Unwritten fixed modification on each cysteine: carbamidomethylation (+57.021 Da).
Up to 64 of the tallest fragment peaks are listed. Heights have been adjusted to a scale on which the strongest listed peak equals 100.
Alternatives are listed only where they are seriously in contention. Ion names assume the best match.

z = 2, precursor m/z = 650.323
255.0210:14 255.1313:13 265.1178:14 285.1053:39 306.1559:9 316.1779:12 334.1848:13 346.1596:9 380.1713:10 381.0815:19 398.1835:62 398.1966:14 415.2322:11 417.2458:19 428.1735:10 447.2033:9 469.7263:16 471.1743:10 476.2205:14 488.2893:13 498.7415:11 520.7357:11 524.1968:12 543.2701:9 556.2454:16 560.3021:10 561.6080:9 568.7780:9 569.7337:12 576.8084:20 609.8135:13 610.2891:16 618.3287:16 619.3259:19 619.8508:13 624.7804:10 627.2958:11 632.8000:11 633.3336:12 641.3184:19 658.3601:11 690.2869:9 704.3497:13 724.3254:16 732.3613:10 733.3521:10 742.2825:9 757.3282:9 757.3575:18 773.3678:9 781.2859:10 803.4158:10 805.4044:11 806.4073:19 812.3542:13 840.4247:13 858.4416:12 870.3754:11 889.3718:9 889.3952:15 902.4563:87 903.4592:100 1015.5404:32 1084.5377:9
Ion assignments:
| m/z | ion |
|---|---|
| 285.11 | b2 |
| 334.18 | b3-CH4SO |
| 380.17 | b3-H2O |
| 398.18 | b3 |
| 417.25 | y5 |
| 488.29 | y6 |
| 576.81 | y12++ |
| 641.32 | prec-H2O++ |
| 704.35 | y8 |
| 805.40 | y9 |
| 812.35 | b7 |
| 902.46 | y10 |
| 903.46 | y10 isotope |
| 1015.54 | y11 |
Call: M[+15.9949]HLPTDTAGGGVK
Match confidence: 0.99
Other candidates: none in contention
Modified residues: oxidation on M1
Calculated mass: 1298.6289 Da
Cleavages seen: 7 of 12
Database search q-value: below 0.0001
Residues the ladder does not order: D6-T7, G9-K13

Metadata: The sample was obtained from Schizosaccharomyces pombe 927. Protease: trypsin. The mass spectrometer used for acquisition was timsTOF Pro.